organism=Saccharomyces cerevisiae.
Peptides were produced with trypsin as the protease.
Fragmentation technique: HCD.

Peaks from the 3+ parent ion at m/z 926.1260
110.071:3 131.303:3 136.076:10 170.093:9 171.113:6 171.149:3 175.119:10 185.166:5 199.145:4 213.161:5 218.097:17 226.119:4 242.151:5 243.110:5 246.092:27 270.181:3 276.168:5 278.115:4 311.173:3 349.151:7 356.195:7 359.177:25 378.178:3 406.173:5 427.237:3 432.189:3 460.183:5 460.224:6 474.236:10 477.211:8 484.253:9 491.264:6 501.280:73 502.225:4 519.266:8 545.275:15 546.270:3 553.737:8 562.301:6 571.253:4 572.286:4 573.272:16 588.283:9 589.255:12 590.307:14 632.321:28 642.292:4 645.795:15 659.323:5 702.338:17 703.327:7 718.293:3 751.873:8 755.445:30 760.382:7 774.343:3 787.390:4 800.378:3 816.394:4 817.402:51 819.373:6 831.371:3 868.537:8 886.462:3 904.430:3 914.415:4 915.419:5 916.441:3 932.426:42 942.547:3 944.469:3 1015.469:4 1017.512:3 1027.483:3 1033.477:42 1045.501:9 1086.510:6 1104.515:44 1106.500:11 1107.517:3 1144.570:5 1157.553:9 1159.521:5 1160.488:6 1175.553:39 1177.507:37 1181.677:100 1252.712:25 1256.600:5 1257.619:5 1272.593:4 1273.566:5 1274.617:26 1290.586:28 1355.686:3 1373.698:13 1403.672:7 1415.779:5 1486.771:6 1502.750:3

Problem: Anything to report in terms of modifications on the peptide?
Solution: Yes, oxidation on M9.

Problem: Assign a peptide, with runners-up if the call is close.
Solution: NMITGAAQM(ox)DGAIIVVAATDGQMPQTR [0.99]

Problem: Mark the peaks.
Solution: y4+ = 501.280 | y7+ = 817.402 | y10+ = 1104.515 | y9+ = 1033.477 | y8+ = 932.426 | y11+ = 1175.553 | b12+ = 1177.507 | y5+ = 632.321 | b13+ = 1290.586 | b2+ = 246.092 | y12+ = 1274.617 | b3+ = 359.177 | a2+ = 218.097 | y13+ = 1373.698 | y1+ = 175.119 | b6+ = 588.283 | y4-NH3+ = 484.253 | y6+ = 760.382 | b14+ = 1403.672 | internal VA = 171.113 | y14+ = 1486.771 | y10-H2O+ = 1086.510 | b4+ = 460.224 | y2+ = 276.168 | internal GAI = 242.151 | y12-H2O+ = 1256.600 | y25-NH3++ = 1257.619 | internal IV = 213.161 | b13-NH3+ = 1273.566 | internal IV-CO = 185.166 | b7+ = 659.323 | y9-H2O+ = 1015.469 | internal VV = 199.145 | internal PQ = 226.119 | b6-NH3+ = 571.253 | b7-NH3+ = 642.292 | y8-H2O+ = 914.415 | y13-H2O+ = 1355.686 | internal VV-CO = 171.149 | y7-NH3+ = 800.378 | b15+ = 1502.750 | internal VVA = 270.181

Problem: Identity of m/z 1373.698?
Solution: m/z 1373.698 is due to y13+, that is, the last 13 residues (VVAATDGQMPQTR), charge 1+.

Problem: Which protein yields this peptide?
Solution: Elongation factor Tu, mitochondrial (TUF1, P02992), residues 127 to 153.